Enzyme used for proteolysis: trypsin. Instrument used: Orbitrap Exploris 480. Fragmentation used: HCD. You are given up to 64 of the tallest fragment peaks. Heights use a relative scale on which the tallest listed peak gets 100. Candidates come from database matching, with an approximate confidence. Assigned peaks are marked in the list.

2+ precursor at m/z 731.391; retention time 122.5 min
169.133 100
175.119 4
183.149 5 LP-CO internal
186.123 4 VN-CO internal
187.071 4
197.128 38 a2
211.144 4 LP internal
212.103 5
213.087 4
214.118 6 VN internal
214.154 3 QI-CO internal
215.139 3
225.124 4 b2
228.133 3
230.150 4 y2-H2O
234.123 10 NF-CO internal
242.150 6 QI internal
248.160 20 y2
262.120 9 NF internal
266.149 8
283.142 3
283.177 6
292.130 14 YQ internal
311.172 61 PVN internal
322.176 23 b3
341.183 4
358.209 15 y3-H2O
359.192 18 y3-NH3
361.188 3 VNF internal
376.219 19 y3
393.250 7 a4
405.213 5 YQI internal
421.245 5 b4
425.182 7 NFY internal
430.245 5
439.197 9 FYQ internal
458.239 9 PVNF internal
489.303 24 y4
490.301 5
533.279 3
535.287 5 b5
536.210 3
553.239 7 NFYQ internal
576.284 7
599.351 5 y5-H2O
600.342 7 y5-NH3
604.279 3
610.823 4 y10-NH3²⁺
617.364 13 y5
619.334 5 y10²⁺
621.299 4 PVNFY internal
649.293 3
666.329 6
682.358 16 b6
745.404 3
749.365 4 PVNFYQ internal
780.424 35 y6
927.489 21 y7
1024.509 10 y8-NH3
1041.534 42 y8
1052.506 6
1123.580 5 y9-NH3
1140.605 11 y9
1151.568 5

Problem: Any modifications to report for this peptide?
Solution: Yes. What should be reported: cyclisation to pyroglutamate on the N-terminus.

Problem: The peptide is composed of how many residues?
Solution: Residues: 12.

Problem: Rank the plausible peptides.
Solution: [-17.0265]-QLPVNFYQIQTK - 99%

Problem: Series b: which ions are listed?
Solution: b2, b3, b4, b5 and b6.

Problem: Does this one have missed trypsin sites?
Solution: No missed sites.

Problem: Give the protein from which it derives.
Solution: Proline--tRNA ligase (proS, Q1LIQ4), residues 127 to 138.

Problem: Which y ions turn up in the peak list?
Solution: y2, y3, y4, y5, y6, y7, y8, y9 and y10.